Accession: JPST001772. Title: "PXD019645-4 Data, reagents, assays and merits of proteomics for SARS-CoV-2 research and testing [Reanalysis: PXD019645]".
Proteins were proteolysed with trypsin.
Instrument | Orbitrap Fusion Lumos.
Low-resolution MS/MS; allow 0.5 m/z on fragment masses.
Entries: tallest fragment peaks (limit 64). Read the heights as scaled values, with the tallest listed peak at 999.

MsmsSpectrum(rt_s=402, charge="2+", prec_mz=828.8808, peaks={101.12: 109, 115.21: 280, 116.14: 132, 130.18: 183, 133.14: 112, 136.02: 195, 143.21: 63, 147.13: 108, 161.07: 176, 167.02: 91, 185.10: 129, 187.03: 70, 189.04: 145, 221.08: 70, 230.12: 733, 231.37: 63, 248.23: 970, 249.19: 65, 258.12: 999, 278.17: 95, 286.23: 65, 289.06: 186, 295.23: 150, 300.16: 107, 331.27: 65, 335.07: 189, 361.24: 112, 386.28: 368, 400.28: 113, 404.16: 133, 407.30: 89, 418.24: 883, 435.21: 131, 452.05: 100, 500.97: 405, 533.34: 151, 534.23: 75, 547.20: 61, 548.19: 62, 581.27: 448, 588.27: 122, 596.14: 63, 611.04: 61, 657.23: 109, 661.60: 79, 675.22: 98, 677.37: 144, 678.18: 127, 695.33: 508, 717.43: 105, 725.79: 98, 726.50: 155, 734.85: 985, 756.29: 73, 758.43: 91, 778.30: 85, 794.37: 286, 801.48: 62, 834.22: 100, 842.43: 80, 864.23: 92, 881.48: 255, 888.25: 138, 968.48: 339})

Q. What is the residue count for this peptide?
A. Length: 15 residues.

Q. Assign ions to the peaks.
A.
136.02 → imm(Y)
147.13 → y1
161.07 → a2
189.04 → b2
230.12 → y2-18
248.23 → y2
258.12 → a3
286.23 → b3
361.24 → y3
418.24 → y4
581.27 → y5
677.37 → y6-18 or y12-18(2+)
695.33 → y6
734.85 → y13(2+)
778.30 → y14(2+)
794.37 → y7
881.48 → y8
968.48 → y9

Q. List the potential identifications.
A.
* TSPC[Carbamidomethyl]QDSSVNYGITK (99%)

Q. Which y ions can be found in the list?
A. y1, y2, y3, y4, y5, y6, y7, y8, y9, y13 and y14.

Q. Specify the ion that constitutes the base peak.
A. Assignment for m/z 258.12: a3, i.e. the first 3 residues (TSP), charge 1+, minus CO.

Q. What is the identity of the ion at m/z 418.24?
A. m/z 418.24 is y4: the last 4 residues (GITK), charge 1+.

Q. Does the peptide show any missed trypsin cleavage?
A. None.